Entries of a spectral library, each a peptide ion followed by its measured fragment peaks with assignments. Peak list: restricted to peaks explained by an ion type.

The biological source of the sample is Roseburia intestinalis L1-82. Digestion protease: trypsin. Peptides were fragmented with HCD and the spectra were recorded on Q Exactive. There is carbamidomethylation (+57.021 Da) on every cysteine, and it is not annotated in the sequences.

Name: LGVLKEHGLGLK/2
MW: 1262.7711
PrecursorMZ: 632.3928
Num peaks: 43
102.06 6 imm(E)
110.07 18 imm(H)
129.10 100 y(1)-H2O
130.09 28 y(1)-NH3
143.12 8 a(2)
147.11 46 y(1)
157.10 6 internal GV
171.11 28 b(2)
228.13 5 internal GLG
242.19 21 a(3)
249.10 3 internal EH-H2O
260.20 8 y(2)
267.11 5 internal EH
270.18 67 b(3)
317.22 24 y(3)
355.27 11 a(4)
383.26 5 b(4)
430.30 8 y(4)
437.21 3 internal EHGL
441.26 14 y(8)++
474.29 3 b(9)++
487.32 23 y(5)
488.80 5 y(9)-H2O++
497.81 32 y(9)++
502.80 9 b(10)++
547.34 12 y(10)++
559.34 4 b(11)++
575.85 32 y(11)++
622.39 5 b(6)-H2O
623.39 10 precursor-H2O++
624.38 24 y(6)
640.40 6 b(6)
735.41 21 y(7)-H2O
753.43 35 y(7)
777.46 6 b(7)
834.48 6 b(8)
881.52 43 y(8)
947.57 7 b(9)
976.59 5 y(9)-H2O
994.60 22 y(9)
1004.59 10 b(10)
1117.67 7 b(11)
1150.69 4 y(11)
Reliability: confident, 99%

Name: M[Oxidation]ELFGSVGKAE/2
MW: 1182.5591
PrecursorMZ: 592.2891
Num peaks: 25
84.04 13 imm(E-H2O)
84.08 43 imm(K-NH3)
86.10 100 imm(L/I)
102.06 11 imm(E)
120.08 35 imm(F)
148.06 17 y(1)
186.12 71 internal GK
200.14 21 internal KA
213.09 11 b(2)-CH4SO
219.10 15 y(2)
249.09 46 a(2)
259.07 29 b(2)-H2O
274.12 6 internal FGS-H2O
277.09 79 b(2)
285.19 9 internal VGK
292.13 6 internal FGS
326.17 29 b(3)-CH4SO
347.19 18 y(3)
372.16 7 b(3)-H2O
390.17 72 b(3)
404.21 32 y(4)
503.28 9 y(5)
647.34 28 y(7)
794.40 27 y(8)
907.49 14 y(9)
Reliability: confident, 99%

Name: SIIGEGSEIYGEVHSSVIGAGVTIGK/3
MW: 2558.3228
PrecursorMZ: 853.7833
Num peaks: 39
186.12 8 y(2)-H2O
187.07 14 internal GE
187.14 6 internal TI-CO
201.12 100 b(2)
204.13 38 y(2)
215.14 6 internal TI
240.13 7 internal GVT-H2O
244.09 11 internal GEG
256.09 11 internal EGS-H2O
258.14 8 internal GVT
274.10 13 internal EGS
284.20 8 internal IIG
296.20 6 b(3)-H2O
300.16 16 internal IGE
314.21 12 b(3)
317.22 22 y(3)
350.13 6 internal YGE
353.22 7 b(4)-H2O
371.23 8 b(4)
418.27 32 y(4)
574.36 15 y(6)
645.39 6 y(7)
702.41 31 y(8)
755.91 8 y(16)++
815.50 18 y(9)
837.45 17 y(17)++
893.99 9 y(18)++
894.49 11 y(18)++ 13C
914.57 6 y(10)
1001.60 11 y(11)
1030.54 18 y(21)++
1088.63 20 y(12)
1123.57 29 y(23)++
1180.11 7 y(24)++
1180.61 14 y(24)++ 13C
1225.69 24 y(13)
1324.76 8 y(14)
1510.82 13 y(16)
1673.90 10 y(17)
Reliability: confident, 99%